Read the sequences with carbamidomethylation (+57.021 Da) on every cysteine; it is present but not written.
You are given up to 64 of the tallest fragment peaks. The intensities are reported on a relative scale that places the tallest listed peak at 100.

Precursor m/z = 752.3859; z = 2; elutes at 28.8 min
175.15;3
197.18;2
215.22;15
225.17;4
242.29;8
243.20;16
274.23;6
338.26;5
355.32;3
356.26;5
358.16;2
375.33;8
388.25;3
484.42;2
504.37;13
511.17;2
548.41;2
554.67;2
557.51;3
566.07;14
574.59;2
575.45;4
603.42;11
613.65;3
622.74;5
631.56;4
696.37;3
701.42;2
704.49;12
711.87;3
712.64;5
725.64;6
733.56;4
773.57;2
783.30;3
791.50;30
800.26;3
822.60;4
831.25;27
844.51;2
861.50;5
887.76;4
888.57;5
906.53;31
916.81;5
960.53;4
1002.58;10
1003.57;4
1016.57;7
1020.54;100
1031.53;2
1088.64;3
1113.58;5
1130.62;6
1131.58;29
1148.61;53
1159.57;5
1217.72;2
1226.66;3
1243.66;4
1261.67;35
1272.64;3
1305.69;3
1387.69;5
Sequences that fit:
#1 EILQNDSTVESIR (confidence 0.99)
Chemical formula: C62H106N18O25
Calculated monoisotopic mass: 1502.7577 Da
Mass error: -0.3 ppm
Bond coverage: 10 of 12
Residues the ladder does not order: E1-I2, S11-I12
Peak identities: 175.15 y1, 215.22 a2, 225.17 b2-H2O, 243.20 b2, 338.26 b3-H2O, 356.26 b3, 375.33 y3, 484.42 b4, 504.37 y4, 566.07 y10-H2O++, 603.42 y5, 631.56 y11++, 696.37 b6-NH3, 704.49 y6, 773.57 y7-H2O, 791.50 y7, 888.57 y8-H2O, 906.53 y8, 1002.58 y9-H2O, 1020.54 y9, 1130.62 y10-H2O, 1131.58 y10-NH3, 1148.61 y10, 1243.66 y11-H2O, 1261.67 y11

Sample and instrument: Sample conditions: run type: fraction series; organism: Candidatus Nanohaloarchaeum antarcticus with Halorubrum lacusprofundi (enrichment co-culture); material: cells (whole cell protein extract); extract: SDS-PAGE gel slice, in-gel trypsin digest; fraction: gel slice 52-95 kDa. Peptides were generated by digestion with trypsin. Instrument | Orbitrap Fusion Lumos. Fragment masses are of low resolution, good to about 0.5 m/z.